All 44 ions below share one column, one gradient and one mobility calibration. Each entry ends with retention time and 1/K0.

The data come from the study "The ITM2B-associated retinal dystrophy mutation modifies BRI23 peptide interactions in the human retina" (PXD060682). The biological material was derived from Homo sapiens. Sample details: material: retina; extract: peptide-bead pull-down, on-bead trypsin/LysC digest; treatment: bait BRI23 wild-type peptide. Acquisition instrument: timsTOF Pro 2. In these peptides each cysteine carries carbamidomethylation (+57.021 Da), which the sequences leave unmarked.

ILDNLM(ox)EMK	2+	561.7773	31.2	0.884
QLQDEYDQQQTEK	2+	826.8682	10.6	1.053
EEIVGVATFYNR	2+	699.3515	31.1	0.984
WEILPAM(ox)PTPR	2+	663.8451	31.7	0.961
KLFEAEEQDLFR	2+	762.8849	30.1	1.052
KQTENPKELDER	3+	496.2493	6.3	0.780
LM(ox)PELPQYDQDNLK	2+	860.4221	30.4	1.094
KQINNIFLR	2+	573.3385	21.8	0.920
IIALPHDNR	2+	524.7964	15.0	0.887
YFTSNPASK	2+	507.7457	10.3	0.841
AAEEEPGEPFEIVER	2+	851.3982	29.7	1.081
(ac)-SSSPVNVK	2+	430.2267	11.7	0.789
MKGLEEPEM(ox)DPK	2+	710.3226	15.5	1.021
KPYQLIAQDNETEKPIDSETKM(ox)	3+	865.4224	20.5	0.986
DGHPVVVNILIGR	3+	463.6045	34.2	0.776
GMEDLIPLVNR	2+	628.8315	36.8	0.953
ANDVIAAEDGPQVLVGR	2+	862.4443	29.7	1.098
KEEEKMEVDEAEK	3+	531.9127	7.2	0.806
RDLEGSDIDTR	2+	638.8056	9.5	0.944
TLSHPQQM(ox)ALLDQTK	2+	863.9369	21.8	1.113
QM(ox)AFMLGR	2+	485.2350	21.9	0.837
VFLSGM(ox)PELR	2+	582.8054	25.3	0.907
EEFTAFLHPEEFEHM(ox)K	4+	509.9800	35.2	0.807
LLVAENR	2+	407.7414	11.7	0.777
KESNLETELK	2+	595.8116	11.6	0.912
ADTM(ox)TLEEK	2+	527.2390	12.1	0.850
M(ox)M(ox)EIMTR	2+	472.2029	19.4	0.840
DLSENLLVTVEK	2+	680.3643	35.4	0.980
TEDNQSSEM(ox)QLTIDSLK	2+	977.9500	32.4	1.186
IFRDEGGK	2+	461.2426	5.9	0.811
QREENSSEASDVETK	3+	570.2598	5.7	0.759
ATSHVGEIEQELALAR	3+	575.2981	30.6	0.867
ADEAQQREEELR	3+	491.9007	8.6	0.771
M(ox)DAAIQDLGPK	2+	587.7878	21.9	0.909
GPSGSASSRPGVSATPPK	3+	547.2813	8.5	0.778
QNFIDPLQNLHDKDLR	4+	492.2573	30.8	0.816
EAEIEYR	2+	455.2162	11.2	0.824
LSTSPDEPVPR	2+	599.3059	13.0	0.876
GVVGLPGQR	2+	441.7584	16.7	0.786
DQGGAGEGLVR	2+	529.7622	11.4	0.845
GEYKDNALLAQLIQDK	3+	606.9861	35.7	0.901
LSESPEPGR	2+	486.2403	7.6	0.787
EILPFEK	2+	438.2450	26.7	0.828
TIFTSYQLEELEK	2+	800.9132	34.6	1.055